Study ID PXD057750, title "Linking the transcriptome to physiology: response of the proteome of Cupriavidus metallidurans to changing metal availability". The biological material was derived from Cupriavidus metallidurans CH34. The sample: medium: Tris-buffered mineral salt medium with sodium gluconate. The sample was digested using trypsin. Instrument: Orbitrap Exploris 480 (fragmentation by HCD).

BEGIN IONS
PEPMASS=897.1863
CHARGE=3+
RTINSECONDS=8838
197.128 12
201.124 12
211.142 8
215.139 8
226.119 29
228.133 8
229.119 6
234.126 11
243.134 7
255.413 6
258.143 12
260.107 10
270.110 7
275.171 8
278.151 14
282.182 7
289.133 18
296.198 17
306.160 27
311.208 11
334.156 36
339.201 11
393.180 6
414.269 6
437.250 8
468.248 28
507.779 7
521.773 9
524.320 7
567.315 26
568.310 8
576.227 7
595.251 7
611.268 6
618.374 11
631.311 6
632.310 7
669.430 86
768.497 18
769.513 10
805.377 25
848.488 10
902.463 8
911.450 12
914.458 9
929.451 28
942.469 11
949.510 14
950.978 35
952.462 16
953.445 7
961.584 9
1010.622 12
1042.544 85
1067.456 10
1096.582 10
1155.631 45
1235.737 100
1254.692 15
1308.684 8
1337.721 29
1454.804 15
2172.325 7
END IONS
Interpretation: KLGVEGEDTLLVTVPGALEVPLALQK - very likely
Calculated mass: 2688.5313 Da
Precursor mass error: +2.1 ppm
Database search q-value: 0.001
Annotated peaks: int(VP) at 197.128; int(VT) at 201.124; int(PL) at 211.142; int(TL) at 215.139; int(PGA) at 226.119; int(VE) at 229.119; int(LE) at 243.134; y2-NH3 at 258.143; y2 at 275.171; b3-NH3 at 282.182; int(PGAL) at 339.201; int(PGALE) at 468.248; b10²⁺ at 521.773; b6-NH3 at 567.315; y12²⁺ at 618.374; y6 at 669.430; y7 at 768.497; b9-H2O at 911.450; b9 at 929.451; y9 at 1010.622; b10 at 1042.544; b11 at 1155.631; y12 at 1235.737; b12 at 1254.692; b13-H2O at 1337.721; b14 at 1454.804